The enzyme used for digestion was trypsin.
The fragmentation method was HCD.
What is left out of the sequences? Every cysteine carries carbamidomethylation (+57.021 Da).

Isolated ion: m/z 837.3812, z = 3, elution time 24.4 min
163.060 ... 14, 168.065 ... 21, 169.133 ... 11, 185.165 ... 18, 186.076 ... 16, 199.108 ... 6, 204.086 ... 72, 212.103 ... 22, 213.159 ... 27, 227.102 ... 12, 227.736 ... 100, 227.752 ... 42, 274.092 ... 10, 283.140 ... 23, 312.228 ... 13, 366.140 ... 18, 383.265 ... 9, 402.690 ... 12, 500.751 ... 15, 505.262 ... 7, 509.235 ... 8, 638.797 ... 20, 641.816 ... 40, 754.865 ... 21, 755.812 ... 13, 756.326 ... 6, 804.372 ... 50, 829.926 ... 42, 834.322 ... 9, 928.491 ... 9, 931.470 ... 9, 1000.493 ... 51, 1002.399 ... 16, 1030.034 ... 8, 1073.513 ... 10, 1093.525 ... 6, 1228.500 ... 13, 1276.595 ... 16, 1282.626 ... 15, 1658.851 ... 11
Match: QENSSNSSPAPEPNAPVPSDGTEAK, good
Modified residues: none | Formula: C102H160N30O44 | Calculated monoisotopic mass: 2509.1205 Da | Error: +0.5 ppm | Bonds covered: 6 of 24
Assigned peaks: int PNA (283.140), y8^2 (402.690), y10^2 (500.751), y5 (505.262), int PEPNA (509.235), y13^2 (641.816), y15^2 (754.865), y8 (804.372), b8 (834.322), y10 (1000.493), b12 (1228.500), y13 (1282.626)